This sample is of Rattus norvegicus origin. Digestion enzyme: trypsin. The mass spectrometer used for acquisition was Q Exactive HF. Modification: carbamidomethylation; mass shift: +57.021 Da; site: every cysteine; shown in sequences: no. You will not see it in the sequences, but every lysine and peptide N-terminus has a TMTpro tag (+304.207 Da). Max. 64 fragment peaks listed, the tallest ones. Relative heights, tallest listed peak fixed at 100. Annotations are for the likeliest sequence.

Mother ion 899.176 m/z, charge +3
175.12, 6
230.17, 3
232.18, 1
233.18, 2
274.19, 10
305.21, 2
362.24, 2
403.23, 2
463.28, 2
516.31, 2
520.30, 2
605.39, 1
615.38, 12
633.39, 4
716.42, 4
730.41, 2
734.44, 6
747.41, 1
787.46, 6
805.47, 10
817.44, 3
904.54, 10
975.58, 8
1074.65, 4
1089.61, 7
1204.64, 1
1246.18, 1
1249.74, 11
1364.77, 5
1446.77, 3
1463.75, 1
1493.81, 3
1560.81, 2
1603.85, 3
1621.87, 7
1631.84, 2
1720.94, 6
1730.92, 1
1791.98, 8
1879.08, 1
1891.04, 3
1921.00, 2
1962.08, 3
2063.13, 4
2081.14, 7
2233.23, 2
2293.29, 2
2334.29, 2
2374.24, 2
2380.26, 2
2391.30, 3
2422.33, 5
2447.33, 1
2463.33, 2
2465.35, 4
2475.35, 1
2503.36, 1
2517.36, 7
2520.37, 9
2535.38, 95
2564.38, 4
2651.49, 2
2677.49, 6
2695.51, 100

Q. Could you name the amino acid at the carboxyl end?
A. R, arginine.

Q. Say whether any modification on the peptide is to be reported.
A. No.

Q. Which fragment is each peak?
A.
| m/z | ion |
|---|---|
| 175.12 | y1 +R |
| 274.19 | y2 +V |
| 403.23 | y3 +E |
| 516.31 | y4 +I |
| 615.38 | y5 +V |
| 730.41 | y6 +D |
| 817.44 | y7 +S |
| 1249.74 | y8 +K |
| 1364.77 | y9 +D |
| 1493.81 | y10 +E |
| 747.41 | y10^2 |
| 1621.87 | y11 +Q |
| 1720.94 | y12 +V |
| 1791.98 | y13 +A |
| 1891.04 | y14 +V |
| 1962.08 | y15 +A |
| 2063.13 | y16 +T |
| 2233.23 | y18 +GL |
| 2334.29 | y19 +T |
| 362.24 | b1 +G |
| 463.28 | b2 +T |
| 520.30 | b3 +G |
| 633.39 | b4 +L |
| 734.44 | b5 +T |
| 805.47 | b6 +A |
| 904.54 | b7 +V |
| 975.58 | b8 +A |
| 1074.65 | b9 +V |
| 1446.77 | b12 +QED |
| 1879.08 | b13 +K |
| 2081.14 | b15 +SD |
| 2293.29 | b17 +VI |
| 2422.33 | b18 +E |
| 1603.85 | y11-H2O |
| 716.42 | b5-H2O |
| 787.46 | b6-H2O |
| 605.39 | a4 |
| 2695.51 | precursor |
| 305.21 | tag ion |

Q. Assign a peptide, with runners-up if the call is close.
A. GTGLTAVAVQEDKSDVIEVR
ID confidence: 0.99
Also possible: none

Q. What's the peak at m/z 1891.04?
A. Peak m/z 1891.04 -> y14: the last 14 residues (VAVQEDKSDVIEVR), charge 1+.